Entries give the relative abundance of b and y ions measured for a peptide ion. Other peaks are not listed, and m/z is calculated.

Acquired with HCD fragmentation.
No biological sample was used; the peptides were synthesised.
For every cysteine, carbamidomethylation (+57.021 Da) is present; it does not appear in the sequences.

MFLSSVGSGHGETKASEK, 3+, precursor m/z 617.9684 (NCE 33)
147.113[140] y(1), 276.155[60] y(2), 279.116[539] b(2), 363.187[130] y(3), 392.200[90] b(3)
434.225[150] y(4), 493.749[80] y(9)(2+), 522.259[70] y(10)(2+), 562.320[40] y(5), 565.775[90] y(11)(2+)
566.264[40] b(5), 594.286[430] y(12)(2+), 643.820[270] y(13)(2+), 663.367[90] y(6), 687.336[360] y(14)(2+)
722.354[90] b(7), 730.852[999] y(15)(2+), 787.394[939] y(16)(2+), 792.410[60] y(7), 809.386[30] b(8)
849.431[250] y(8), 860.929[310] y(17)(2+), 986.490[100] y(9), 1043.512[110] y(10), 1130.544[60] y(11)
1187.565[250] y(12), 1286.634[30] y(13), 1460.698[30] y(15)

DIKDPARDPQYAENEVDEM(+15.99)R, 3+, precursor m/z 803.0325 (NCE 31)
175.119[134] y(1), 229.118[85] b(2), 322.154[85] y(2), 357.213[134] b(3), 398.719[49] b(7)(2+)
451.197[171] y(3), 456.233[49] b(8)(2+), 472.240[426] b(4), 566.224[158] y(4), 568.788[134] b(10)(2+)
569.293[37] b(5), 650.320[85] b(11)(2+), 685.839[49] b(12)(2+), 750.360[85] b(13)(2+), 794.335[134] y(6)
796.431[49] b(7), 807.381[37] b(14)(2+), 908.378[183] y(7), 911.458[195] b(8), 968.429[999] y(16)(2+)
1025.942[244] y(17)(2+), 1037.420[134] y(8), 1089.990[97] y(18)(2+), 1108.458[134] y(9), 1136.569[85] b(10)
1271.521[122] y(10), 1299.633[37] b(11), 1496.632[73] y(12), 1499.713[49] b(13)

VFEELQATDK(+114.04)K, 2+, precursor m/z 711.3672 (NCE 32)
247.144[719] b(2), 376.187[350] b(3), 389.251[440] y(2), 504.278[340] y(3), 505.229[290] b(4)
588.299[130] y(9)(2+), 605.325[549] y(4), 618.313[120] b(5), 676.362[999] y(5), 804.421[589] y(6)
917.505[629] y(7), 1046.548[360] y(8), 1175.590[579] y(9)